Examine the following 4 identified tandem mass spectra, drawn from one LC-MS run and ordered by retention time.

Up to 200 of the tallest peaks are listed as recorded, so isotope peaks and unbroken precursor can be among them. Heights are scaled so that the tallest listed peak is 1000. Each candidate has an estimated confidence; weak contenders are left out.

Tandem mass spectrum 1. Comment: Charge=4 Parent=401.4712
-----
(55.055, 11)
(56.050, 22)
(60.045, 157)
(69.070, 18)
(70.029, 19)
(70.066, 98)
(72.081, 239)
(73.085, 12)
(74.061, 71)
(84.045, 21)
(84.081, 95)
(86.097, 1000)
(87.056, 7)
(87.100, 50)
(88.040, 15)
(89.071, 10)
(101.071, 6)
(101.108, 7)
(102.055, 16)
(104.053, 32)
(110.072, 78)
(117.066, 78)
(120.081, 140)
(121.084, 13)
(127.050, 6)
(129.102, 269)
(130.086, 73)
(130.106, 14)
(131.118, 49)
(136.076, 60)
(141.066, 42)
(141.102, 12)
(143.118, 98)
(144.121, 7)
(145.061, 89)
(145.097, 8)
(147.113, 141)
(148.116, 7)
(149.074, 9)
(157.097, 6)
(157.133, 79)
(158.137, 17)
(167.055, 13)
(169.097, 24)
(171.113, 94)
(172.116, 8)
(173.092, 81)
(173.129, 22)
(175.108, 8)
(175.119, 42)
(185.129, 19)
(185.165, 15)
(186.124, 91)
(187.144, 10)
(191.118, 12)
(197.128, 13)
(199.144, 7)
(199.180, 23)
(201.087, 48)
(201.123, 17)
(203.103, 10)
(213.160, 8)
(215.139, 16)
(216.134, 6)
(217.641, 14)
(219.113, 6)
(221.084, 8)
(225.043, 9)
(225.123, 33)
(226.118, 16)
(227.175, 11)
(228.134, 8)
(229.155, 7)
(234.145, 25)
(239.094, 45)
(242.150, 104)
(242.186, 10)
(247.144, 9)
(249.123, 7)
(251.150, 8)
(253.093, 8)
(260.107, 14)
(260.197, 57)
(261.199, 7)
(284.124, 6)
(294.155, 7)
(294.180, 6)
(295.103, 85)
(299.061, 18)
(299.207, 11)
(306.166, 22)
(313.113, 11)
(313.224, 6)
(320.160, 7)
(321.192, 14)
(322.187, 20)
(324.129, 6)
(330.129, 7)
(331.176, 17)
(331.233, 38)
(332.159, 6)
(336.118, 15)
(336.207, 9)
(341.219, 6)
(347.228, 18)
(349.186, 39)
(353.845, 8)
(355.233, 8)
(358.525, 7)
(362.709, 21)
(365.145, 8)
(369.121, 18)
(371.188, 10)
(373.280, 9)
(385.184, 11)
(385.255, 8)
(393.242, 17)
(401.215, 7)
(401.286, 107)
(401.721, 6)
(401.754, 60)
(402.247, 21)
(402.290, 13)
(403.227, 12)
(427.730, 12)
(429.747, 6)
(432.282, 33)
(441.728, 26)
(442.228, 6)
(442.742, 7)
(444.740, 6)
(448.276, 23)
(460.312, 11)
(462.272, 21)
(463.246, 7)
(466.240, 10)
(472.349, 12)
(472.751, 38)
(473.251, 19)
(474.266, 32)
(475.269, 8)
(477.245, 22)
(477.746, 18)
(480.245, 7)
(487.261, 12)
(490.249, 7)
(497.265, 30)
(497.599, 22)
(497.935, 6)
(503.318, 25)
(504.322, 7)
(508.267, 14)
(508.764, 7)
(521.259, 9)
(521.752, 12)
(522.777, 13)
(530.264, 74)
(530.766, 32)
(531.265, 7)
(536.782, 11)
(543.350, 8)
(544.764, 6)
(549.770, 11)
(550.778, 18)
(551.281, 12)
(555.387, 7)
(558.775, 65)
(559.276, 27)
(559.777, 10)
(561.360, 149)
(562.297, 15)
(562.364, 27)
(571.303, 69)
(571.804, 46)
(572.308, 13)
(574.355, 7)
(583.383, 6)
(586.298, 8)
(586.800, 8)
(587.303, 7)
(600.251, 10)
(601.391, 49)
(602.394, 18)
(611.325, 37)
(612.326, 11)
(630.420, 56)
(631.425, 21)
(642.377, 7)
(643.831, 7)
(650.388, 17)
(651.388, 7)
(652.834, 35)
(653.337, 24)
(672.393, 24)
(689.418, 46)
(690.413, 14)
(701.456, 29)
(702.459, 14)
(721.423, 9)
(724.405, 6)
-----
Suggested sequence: LGKYPADHAFATALK
Conf.: 0.99
PTMs: none; Formula: C75H115N19O20; Cleavages seen: 14 of 14; Source protein: Homoserine dehydrogenase (CNAG_04776, J9VVM7); Position in protein: 311-325; Order taken from the database: none
Assignments:
y1 147.11
y1++ 74.06
y2 260.20
y3 331.23
y4 432.28
y5 503.32
y6 650.39
y7 721.42
y8++ 429.75
y9++ 487.26
y10++ 522.78
y11++ 571.30
y12++ 652.83
y14+++ 497.27
b2 171.11
b3 299.21
b4 462.27
b8++ 441.73
b9++ 477.25
b10++ 550.78
b11++ 586.30
y1-H2O 129.10
y1-NH3 130.09
y2-H2O 242.19
y3-H2O 313.22
y11-H2O++ 562.30
y12-H2O++ 643.83
b3-H2O++ 141.10
a2 143.12
AT-CO internal 145.10
AL-CO internal 157.13
PA internal 169.10
AT internal 173.09
AL internal 185.13
GK internal 186.12
AF-CO internal 191.12
AF internal 219.11
DH internal 253.09
PAD internal 284.12
FAT internal 320.16
ADH internal 324.13
YPA internal 332.16
GKY internal 349.19
imm. P 70.07
imm. K-NH3 84.08
imm. L/I 86.10
imm. D 88.04
imm. K 101.11
imm. H 110.07
imm. F 120.08
imm. Y 136.08
imm. L/I iso1 87.10
imm. F iso1 121.08
y1-H2O iso1 130.11
a2 iso1 144.12
y1 iso1 148.12
AL-CO internal iso1 158.14
b2 iso1 172.12
y2 iso1 261.20
b8++ iso1 442.23
b9++ iso1 477.75
y14+++ iso1 497.60
y14+++ iso2 497.94
y5 iso1 504.32
b10++ iso1 551.28
y11++ iso1 571.80
y11++ iso2 572.31
b11++ iso1 586.80
b11++ iso2 587.30
y6 iso1 651.39
y12++ iso1 653.34

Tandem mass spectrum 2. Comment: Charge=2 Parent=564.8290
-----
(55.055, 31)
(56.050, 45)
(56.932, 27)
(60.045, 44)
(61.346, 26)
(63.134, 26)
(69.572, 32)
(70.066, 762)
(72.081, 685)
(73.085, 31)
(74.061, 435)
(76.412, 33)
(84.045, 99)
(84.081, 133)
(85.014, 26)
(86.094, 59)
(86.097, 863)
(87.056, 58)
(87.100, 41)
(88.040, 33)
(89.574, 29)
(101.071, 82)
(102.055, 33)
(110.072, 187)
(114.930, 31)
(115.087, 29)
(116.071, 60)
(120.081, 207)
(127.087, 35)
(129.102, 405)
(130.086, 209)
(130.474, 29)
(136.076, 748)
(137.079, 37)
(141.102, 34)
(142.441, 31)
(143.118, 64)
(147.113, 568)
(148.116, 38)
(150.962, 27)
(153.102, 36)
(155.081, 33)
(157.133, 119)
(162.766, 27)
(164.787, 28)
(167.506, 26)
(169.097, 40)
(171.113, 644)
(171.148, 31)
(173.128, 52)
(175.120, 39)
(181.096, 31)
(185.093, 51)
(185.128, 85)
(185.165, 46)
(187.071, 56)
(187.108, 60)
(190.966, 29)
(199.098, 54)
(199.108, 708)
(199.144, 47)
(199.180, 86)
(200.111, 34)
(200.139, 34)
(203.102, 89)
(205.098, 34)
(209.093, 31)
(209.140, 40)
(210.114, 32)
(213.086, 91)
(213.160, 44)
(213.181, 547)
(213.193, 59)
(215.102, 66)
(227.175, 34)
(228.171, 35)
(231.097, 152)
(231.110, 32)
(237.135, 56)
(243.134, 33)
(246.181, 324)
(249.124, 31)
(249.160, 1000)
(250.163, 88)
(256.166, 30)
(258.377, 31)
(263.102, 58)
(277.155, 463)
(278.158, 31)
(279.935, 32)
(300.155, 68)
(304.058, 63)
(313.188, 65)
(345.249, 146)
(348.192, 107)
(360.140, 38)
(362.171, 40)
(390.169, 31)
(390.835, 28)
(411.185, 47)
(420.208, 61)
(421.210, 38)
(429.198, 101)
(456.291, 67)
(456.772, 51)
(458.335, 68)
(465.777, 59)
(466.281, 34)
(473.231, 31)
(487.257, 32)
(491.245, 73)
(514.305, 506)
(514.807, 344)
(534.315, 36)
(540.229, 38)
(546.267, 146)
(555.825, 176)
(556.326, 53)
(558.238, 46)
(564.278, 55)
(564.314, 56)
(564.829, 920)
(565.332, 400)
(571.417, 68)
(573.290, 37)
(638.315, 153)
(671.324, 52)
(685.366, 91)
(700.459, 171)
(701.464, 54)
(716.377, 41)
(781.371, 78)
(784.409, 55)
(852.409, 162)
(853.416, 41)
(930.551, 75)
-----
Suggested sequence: TPTEELIVVK
Conf.: 0.99
PTMs: none; Formula: C51H89N11O17; Cleavages seen: 9 of 9; Source protein: Uncharacterized protein (CNAG_03677, J9VFP1); Position in protein: 96-105; Order taken from the database: none
Assignments:
y1 147.11
y2 246.18
y3 345.25
y4 458.34
y5 571.42
y6 700.46
y8 930.55
y8++ 465.78
y9++ 514.31
b2 199.11
b3 300.16
b4 429.20
b5 558.24
b6 671.32
b7 784.41
y1-H2O 129.10
y1-NH3 130.09
y2-H2O 228.17
y8-H2O++ 456.77
b2-H2O 181.10
b4-H2O 411.19
b5-H2O 540.23
a1 74.06
a2 171.11
parent-H2O++ 555.83
parent++ 564.83
VV-CO internal 171.15
IV-CO internal 185.17
VV internal 199.14
LI-CO internal 199.18
TE-CO internal 203.10
TE-H2O internal 213.09
IV internal 213.16
LI internal 227.18
TE internal 231.10
EL internal 243.13
TEE internal 360.14
imm. P 70.07
imm. V 72.08
imm. E-H2O 84.05
imm. K-NH3 84.08
imm. L/I 86.10
imm. E 102.06
imm. V iso1 73.09
imm. L/I iso1 87.10
y1 iso1 148.12
b2 iso1 200.11
y8++ iso1 466.28
y9++ iso1 514.81
parent-H2O++ iso1 556.33
parent++ iso1 565.33
y6 iso1 701.46

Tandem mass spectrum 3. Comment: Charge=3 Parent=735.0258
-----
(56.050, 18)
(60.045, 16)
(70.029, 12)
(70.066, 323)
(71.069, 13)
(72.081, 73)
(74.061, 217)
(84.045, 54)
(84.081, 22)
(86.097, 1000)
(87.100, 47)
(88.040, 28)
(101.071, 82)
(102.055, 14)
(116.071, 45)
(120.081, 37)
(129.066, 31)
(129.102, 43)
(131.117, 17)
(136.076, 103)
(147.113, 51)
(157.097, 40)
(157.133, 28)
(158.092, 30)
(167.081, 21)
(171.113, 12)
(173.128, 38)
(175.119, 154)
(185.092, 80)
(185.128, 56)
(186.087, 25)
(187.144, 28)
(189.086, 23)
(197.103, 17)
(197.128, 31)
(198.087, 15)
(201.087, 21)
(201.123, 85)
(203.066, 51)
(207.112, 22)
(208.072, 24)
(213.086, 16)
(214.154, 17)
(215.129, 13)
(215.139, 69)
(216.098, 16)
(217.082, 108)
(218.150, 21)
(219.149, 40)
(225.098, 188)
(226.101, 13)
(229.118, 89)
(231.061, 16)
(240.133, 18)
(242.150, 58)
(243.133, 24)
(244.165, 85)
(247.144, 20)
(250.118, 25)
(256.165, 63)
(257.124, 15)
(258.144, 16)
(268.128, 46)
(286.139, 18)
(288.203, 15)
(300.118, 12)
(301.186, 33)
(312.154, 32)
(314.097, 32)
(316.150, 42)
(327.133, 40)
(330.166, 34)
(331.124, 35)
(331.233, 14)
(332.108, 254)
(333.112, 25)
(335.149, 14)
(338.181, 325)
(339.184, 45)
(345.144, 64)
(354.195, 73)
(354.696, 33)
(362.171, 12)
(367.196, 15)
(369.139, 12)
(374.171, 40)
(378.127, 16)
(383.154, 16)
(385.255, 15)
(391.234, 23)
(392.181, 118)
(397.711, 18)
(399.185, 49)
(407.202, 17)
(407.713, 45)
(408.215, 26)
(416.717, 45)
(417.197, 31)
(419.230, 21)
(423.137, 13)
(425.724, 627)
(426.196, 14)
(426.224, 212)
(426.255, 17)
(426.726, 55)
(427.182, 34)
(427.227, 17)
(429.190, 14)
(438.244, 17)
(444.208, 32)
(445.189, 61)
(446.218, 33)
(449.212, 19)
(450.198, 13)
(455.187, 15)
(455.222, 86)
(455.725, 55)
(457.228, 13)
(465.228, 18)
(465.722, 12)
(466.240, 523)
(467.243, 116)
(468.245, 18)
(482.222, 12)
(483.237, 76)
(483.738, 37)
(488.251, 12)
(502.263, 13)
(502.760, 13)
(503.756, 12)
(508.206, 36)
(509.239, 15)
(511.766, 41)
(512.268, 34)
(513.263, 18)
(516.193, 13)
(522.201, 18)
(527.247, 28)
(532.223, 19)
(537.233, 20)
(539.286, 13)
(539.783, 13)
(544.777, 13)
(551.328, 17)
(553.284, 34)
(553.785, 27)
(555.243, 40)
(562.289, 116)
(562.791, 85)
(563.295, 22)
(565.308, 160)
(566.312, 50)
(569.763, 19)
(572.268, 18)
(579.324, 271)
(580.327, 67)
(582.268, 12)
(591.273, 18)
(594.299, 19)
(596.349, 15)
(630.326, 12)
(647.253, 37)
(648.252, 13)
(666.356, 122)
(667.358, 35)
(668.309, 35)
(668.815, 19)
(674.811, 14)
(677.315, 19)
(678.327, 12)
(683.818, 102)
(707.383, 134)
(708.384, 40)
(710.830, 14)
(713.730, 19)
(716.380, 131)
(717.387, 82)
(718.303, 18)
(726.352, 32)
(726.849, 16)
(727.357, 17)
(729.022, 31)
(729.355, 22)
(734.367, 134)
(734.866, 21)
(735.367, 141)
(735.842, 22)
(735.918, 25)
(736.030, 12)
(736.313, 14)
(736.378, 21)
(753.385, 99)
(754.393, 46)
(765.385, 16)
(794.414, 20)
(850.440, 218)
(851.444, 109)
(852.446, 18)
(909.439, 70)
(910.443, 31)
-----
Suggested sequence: SHIQIQSDLTDDPSTVQYR
Conf.: 0.99
PTMs: none; Formula: C93H147N27O35; Cleavages seen: 15 of 18; Source protein: Trehalose synthase (CNAG_03113, J9VPC4); Position in protein: 355-373; Order taken from the database: S1-H2, V16-Y18
Assignments:
y1 175.12
y4 565.31
y5 666.36
y6 753.39
y7 850.44
y7++ 425.72
y8++ 483.24
y10++ 591.27
b2 225.10
b3 338.18
b4 466.24
b5 579.32
b6 707.38
b6++ 354.20
b7 794.41
b7++ 397.71
b8 909.44
b8++ 455.22
b9++ 511.77
b10++ 562.29
b12++ 677.32
y1-NH3 158.09
y7-H2O++ 416.72
y10-H2O++ 582.27
b4-NH3 449.21
b8-H2O++ 446.22
b9-H2O++ 502.76
b10-H2O++ 553.28
b12-H2O++ 668.31
a1 60.05
a2 197.10
a4 438.24
a5 551.33
parent-H2O+++ 729.02
PS-CO internal 157.10
PS-H2O internal 167.08
TV-CO internal 173.13
PS internal 185.09
LT-CO internal 187.14
ST internal 189.09
LT-H2O internal 197.13
QS-H2O internal 198.09
TV internal 201.12
SD internal 203.07
DP internal 213.09
IQ-CO internal 214.15
LT internal 215.14
QS internal 216.10
TD internal 217.08
DL internal 229.12
DD internal 231.06
IQ internal 242.15
PST-H2O internal 268.13
PST internal 286.14
DPS internal 300.12
DLT-H2O internal 312.15
TDD-H2O internal 314.10
SDL internal 316.15
DLT internal 330.17
QSD internal 331.12
TDD internal 332.11
SDLT internal 417.20
IQSD internal 444.21
DLTD internal 445.19
PSTVQ internal 513.26
imm. P 70.07
imm. V 72.08
imm. T 74.06
imm. Q-NH3 84.05
imm. L/I 86.10
imm. D 88.04
imm. Q 101.07
imm. Y 136.08
imm. P iso1 71.07
imm. L/I iso1 87.10
b2 iso1 226.10
TDD internal iso1 333.11
b3 iso1 339.18
b6++ iso1 354.70
y7++ iso1 426.22
y7++ iso2 426.73
y7++ iso3 427.23
b8++ iso1 455.73
b4 iso1 467.24
b4 iso2 468.25
y8++ iso1 483.74
b9++ iso1 512.27
b10-H2O++ iso1 553.79
b10++ iso1 562.79
b10++ iso2 563.30
y4 iso1 566.31
b5 iso1 580.33
y5 iso1 667.36
b12-H2O++ iso1 668.82
b6 iso1 708.38
parent-H2O+++ iso1 729.36
y6 iso1 754.39
y7 iso1 851.44
y7 iso2 852.45
b8 iso1 910.44

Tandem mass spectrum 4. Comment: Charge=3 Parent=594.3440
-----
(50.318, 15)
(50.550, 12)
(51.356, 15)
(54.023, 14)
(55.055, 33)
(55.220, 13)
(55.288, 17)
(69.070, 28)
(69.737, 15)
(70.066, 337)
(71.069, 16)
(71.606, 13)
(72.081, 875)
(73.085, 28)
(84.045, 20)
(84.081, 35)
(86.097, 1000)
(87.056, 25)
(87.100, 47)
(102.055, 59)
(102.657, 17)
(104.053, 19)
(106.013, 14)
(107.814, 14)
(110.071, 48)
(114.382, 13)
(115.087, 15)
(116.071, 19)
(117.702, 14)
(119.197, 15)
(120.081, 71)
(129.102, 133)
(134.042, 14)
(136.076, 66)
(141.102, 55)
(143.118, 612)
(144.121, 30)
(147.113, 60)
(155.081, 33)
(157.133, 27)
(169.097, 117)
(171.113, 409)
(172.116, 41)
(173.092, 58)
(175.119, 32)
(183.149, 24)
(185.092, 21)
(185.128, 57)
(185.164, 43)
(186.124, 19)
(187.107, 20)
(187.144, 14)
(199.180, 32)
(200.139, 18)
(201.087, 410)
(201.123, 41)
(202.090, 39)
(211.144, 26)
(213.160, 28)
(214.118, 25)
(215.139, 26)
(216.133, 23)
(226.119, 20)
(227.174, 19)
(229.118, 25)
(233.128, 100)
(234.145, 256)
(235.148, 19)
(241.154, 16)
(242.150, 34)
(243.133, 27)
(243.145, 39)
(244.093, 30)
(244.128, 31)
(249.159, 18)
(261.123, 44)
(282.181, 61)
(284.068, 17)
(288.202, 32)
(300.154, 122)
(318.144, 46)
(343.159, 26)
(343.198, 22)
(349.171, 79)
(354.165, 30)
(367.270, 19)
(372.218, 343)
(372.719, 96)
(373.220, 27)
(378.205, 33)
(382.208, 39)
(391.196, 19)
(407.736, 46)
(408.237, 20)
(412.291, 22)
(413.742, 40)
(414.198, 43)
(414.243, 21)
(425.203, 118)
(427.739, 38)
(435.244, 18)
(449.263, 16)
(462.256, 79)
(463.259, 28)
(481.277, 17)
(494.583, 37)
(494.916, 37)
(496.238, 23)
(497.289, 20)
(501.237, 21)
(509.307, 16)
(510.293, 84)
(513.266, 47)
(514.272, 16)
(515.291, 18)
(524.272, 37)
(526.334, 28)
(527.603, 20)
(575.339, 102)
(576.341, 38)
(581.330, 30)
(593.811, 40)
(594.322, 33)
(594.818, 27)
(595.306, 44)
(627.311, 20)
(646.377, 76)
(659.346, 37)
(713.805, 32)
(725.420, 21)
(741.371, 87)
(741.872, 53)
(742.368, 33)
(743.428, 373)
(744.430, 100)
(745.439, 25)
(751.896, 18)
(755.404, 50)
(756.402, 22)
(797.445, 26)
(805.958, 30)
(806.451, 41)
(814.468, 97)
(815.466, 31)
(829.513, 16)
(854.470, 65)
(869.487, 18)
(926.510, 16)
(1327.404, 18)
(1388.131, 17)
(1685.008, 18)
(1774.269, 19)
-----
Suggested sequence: AVENVNKVIAPALIDSK
Conf.: 0.99
PTMs: none; Formula: C79H137N21O25; Cleavages seen: 15 of 16; Source protein: phosphopyruvate hydratase (CNAG_03072, J9VGV0); Position in protein: 65-81; Order taken from the database: A1-V2
Assignments:
y1 147.11
y2 234.15
y3 349.17
y4 462.26
y5 575.34
y6 646.38
y7 743.43
y7++ 372.22
y8 814.47
y8++ 407.74
y15++ 805.96
b2 171.11
b3 300.15
b4 414.20
b5 513.27
b6 627.31
b7 755.40
b7++ 378.21
b8 854.47
b8++ 427.74
y1-H2O 129.10
y2-H2O 216.13
y7-H2O 725.42
y8-NH3 797.45
b5-NH3 496.24
a2 143.12
AP-CO internal 141.10
IA-CO internal 157.13
AP internal 169.10
IA internal 185.13
VI-CO internal 185.16
NV-CO internal 186.12
LI-CO internal 199.18
VE-CO internal 201.12
VI internal 213.16
NV internal 214.12
LI internal 227.17
VE internal 229.12
NK internal 243.15
EN internal 244.09
IAP internal 282.18
VEN internal 343.16
KVIA internal 412.29
PALID internal 510.29
imm. P 70.07
imm. V 72.08
imm. E-H2O 84.05
imm. K-NH3 84.08
imm. L/I 86.10
imm. N 87.06
imm. E 102.06
imm. P iso1 71.07
imm. V iso1 73.09
imm. L/I iso1 87.10
a2 iso1 144.12
b2 iso1 172.12
y2 iso1 235.15
y7++ iso1 372.72
y7++ iso2 373.22
y8++ iso1 408.24
y4 iso1 463.26
b5 iso1 514.27
y5 iso1 576.34
y7 iso1 744.43
y7 iso2 745.44
b7 iso1 756.40
y8 iso1 815.47

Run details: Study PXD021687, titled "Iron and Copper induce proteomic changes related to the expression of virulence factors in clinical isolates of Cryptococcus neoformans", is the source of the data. The sample is from Cryptococcus neoformans VNI. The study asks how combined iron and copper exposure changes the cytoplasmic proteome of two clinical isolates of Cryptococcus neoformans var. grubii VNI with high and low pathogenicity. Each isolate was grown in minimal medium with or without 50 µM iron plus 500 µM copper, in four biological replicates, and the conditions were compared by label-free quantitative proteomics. Cells were broken by bead beating in lysis buffer and the cytoplasmic extract was cleaned on a concentrator gel. Proteins were reduced, alkylated and digested in-gel with trypsin. Label-free nanoLC-MS/MS was run on an EASY-nLC1000 with a Q Exactive HF. The sample: strain: clinical isolate 2807 (VNI); material: cytoplasmic protein extract of yeast cells; medium: minimal medium. Protease: trypsin. Data were collected on Q Exactive HF.